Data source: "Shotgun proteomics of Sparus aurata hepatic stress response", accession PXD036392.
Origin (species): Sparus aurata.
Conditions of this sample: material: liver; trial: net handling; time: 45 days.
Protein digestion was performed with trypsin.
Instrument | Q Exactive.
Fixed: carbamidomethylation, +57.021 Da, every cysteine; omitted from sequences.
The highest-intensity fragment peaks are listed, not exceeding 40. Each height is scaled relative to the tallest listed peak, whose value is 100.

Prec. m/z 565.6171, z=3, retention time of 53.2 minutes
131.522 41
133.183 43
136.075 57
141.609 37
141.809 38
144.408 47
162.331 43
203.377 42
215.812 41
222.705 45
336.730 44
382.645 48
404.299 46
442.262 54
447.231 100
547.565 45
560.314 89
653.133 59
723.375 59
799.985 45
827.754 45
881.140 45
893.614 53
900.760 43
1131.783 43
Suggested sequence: LVSEAGSQAEYLGTNR [weak, 60%]; else none of these [weak, 40%]
Observed mass: 1693.829 Da
Peak annotations:
131.522 41 n/a
133.183 43 n/a
136.075 57 imm Y
141.609 37 n/a
141.809 38 n/a
144.408 47 n/a
162.331 43 n/a
203.377 42 n/a
215.812 41 n/a
222.705 45 n/a
336.730 44 n/a
382.645 48 n/a
404.299 46 n/a
442.262 54 n/a
447.231 100 y4
547.565 45 n/a
560.314 89 y5
653.133 59 n/a
723.375 59 y6
799.985 45 n/a
827.754 45 n/a
881.140 45 n/a
893.614 53 n/a
900.760 43 n/a
1131.783 43 n/a